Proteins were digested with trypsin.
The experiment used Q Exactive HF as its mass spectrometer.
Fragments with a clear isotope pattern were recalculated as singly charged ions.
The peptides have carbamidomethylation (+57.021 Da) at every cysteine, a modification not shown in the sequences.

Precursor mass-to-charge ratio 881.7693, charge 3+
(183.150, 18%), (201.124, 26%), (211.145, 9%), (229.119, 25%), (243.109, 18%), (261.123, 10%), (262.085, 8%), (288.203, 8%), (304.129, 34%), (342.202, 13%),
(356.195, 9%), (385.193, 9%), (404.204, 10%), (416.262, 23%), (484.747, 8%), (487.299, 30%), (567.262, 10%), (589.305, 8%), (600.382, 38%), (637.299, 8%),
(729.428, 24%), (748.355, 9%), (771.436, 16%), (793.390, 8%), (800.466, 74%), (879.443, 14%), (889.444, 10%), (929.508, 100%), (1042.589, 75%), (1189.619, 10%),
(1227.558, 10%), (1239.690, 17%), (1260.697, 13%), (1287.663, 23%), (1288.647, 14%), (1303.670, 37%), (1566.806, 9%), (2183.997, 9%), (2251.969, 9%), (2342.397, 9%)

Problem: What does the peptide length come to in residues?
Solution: It has 23 residues.

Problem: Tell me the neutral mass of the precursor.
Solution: Multiplying (m/z − 1.00728) by 3 gives a neutral mass of 2642.286 Da.

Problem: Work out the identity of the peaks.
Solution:
288.20	y2
416.26	y3
487.30	y4
600.38	y5
729.43	y6
800.47	y7
929.51	y8
1042.59	y9
1189.62	y10
1303.67	y11
637.30	b6
1227.56	b11
304.13	b3-H2O
243.11	internal-QN
262.09	internal-NM(ox)
356.20	internal-NQI

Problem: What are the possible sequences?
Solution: YSAMLAGYQNQINM(ox)LEAELAQLR [0.99]

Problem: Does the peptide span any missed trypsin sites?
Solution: No missed sites.